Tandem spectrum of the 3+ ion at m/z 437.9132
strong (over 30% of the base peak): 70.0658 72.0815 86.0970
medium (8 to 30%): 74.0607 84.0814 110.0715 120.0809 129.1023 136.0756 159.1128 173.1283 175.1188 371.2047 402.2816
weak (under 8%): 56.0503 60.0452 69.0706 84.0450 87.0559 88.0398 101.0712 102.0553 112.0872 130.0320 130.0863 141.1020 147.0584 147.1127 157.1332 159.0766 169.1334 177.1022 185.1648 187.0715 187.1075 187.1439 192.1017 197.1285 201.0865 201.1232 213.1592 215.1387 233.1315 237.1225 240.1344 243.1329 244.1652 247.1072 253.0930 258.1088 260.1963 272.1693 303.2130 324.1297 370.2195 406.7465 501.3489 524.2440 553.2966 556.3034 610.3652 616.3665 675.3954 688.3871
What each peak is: 175.1188 y1 +R, 303.2130 y2 +K, 402.2816 y3 +V, 501.3489 y4 +V, 675.3954 y5 +C(pam), 556.3034 y9 2+, 371.2047 y9 3+, 201.1232 b2 +SL, 524.2440 b5 +HDA, 60.0452 a1, 173.1283 a2, 159.0766 internal DA-CO, 187.0715 internal DA, 253.0930 internal HD, 324.1297 internal HDA, 72.0815 V immonium, 84.0814 K-NH3 immonium, 86.0970 L/I immonium, 88.0398 D immonium, 110.0715 H immonium, 112.0872 R-NH3 immonium
Ranked matches:
1. SLHDALC(pam)VVKR - 0.99
Formula: C56H98N18O16S
Intensity explained: 54%
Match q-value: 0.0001
Taxon: Homo sapiens
Neutral mass: 1310.718 Da

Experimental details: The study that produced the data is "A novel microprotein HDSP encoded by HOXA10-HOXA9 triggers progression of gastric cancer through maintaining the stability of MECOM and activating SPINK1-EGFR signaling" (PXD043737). Sampled organism(s): Homo sapiens. Peptides were produced with trypsin as the protease. Fragmentation was carried out by HCD, with Q Exactive HF as the instrument.